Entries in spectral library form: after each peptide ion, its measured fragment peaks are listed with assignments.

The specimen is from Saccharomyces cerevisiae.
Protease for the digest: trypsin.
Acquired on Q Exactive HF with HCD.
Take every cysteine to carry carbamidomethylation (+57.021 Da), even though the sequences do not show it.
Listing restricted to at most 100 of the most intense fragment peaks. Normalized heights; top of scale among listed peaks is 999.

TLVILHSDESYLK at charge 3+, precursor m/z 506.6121
110.0714 334 Imm-H
119.0492 40
120.0808 131
129.1021 431 y1-H2O
130.0861 191 y1-NH3
133.0853 30
136.0755 424 Imm-Y
140.0704 63
141.1020 250
142.1225 51
143.1173 88
147.1124 246 y1
159.0759 32
159.0911 36
166.0610 78
167.0693 39
169.0969 176
169.1327 39
173.0919 28
175.1190 97
183.1485 43
185.0916 48
185.1644 250
187.1436 999 a2
191.0809 53
197.1279 38 b2-H2O
199.1804 39
201.1231 123
203.1025 27
207.1125 29
213.0889 85
213.1592 165
215.0707 56
215.1386 212 b2
217.0848 61
220.2583 113
223.1550 39
225.0975 28
228.1339 32
229.1169 75
229.1543 30
230.1572 30
234.1234 27
237.1330 52
242.1861 33 y2-H2O
244.1643 38
251.1496 88
252.1334 34
255.1440 30
260.1962 95 y2
270.1445 89
279.1374 61
309.1909 26
341.1788 42
369.1315 130
402.2464 51
404.2582 35
412.1773 31
421.1931 33
428.8527 41
431.1000 55
447.7233 67
449.1133 31
459.7705 32
461.1129 26
470.7253 54
471.2162 27
479.1228 29
480.7243 51 y8-H2O++
489.7292 155 y8++
510.2945 35 y4
515.3296 57
546.2692 34 y9++
550.3679 30
602.8093 27 y10++
629.3725 162
639.3320 40 y5
701.2540 32
719.2576 38
742.4564 120
754.3593 40 y6
794.3966 30
799.4680 32
803.3986 26
804.3590 31
814.3293 38
825.4164 28
832.3339 53
841.3914 172 y7
842.3817 58
843.5061 274
863.4285 38
881.4381 27
896.5322 33
914.5419 202
929.4897 29
930.4995 45
978.4504 114 y8
1026.4846 27
1091.5302 65 y9
Confidence: firm, 99%

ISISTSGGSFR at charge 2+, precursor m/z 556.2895
83.6776 29
84.0450 67
84.0812 144
86.0969 999 Imm-L/I
87.7058 35
100.6113 32
101.0711 74
110.0719 54
110.7218 37
115.0872 32
116.0707 52
119.0386 32
120.0808 161 Imm-F
129.1024 217
136.0754 95
138.2832 32
141.1022 43
143.1186 41
147.1134 39
155.7909 34
157.1333 32
169.1323 38
173.1280 195 a2
175.1190 153 y1
183.1134 40 b2-H2O
183.1502 44
185.0931 54
187.3734 35
197.1285 40
201.1236 165 b2
229.9709 36
242.0509 30
255.1450 53
523.2657 59 y5
610.2921 110 y6
686.8358 36
711.3408 147 y7
748.6516 74
762.3506 42
780.3672 57 y8-H2O
798.3714 243 y8
877.5359 37
911.4521 109 y9
928.4650 47
998.4850 91 y10
Confidence: firm, 99%